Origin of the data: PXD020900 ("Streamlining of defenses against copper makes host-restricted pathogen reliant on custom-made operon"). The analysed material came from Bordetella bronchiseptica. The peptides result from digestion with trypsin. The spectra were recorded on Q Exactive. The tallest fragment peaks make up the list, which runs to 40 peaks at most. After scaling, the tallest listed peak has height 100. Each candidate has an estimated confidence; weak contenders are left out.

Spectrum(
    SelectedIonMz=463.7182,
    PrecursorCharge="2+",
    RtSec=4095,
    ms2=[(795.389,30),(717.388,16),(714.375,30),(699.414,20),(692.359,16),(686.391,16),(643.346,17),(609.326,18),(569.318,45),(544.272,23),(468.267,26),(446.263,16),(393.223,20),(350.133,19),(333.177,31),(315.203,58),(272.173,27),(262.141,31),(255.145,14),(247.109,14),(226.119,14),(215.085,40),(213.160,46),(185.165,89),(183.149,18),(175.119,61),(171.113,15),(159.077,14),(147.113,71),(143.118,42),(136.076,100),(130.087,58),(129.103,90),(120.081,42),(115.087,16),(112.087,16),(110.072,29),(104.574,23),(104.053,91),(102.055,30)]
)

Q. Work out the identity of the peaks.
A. y1+ +K at 147.113, y2+ +D at 262.141, y3+ +A at 333.177, y4+ +L at 446.263, y5+ +Y at 609.326, y7+ +GE at 795.389, y1-H2O+ at 129.103, y1-NH3+ at 130.087, internal GEY at 350.133, imm(E) at 102.055, imm(M) at 104.053, imm(Y) at 136.076

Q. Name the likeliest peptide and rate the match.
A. MGEYLADK 99%

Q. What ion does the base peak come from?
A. The identity of the m/z 136.076 peak is imm(Y): the immonium ion of tyrosine.

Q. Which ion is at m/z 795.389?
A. That peak, m/z 795.389, is y7+: the last 7 residues (GEYLADK), charge 1+.